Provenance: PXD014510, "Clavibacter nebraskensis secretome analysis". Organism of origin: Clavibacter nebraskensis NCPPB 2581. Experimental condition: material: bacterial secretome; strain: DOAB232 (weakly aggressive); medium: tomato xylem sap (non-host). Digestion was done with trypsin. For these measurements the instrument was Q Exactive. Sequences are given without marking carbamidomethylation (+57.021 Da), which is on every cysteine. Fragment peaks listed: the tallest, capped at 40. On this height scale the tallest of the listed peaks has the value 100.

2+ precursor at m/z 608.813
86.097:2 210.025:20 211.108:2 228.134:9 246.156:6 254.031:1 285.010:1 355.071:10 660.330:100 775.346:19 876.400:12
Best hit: LNLTDPTTDAR (very high, 99%)
PTMs: none
Molecular formula: C50H85N15O20
Theoretical neutral mass: 1215.6095 Da
Bond coverage: 5 of 10
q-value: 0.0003
Protein: PgiA protein (pgiA, A0AAI8ZIK9)
Taxon: Clavibacter nebraskensis
Neutral mass: 1215.611 Da
Residues the ladder does not order: L1-N2, P6-D9, A10-R11
Fragment annotation:
86.097 2 imm L/I
210.025 20 ?
211.108 2 b2-17
228.134 9 b2
246.156 6 y2
254.031 1 ?
285.010 1 ?
355.071 10 ?
660.330 100 y6
775.346 19 y7
876.400 12 y8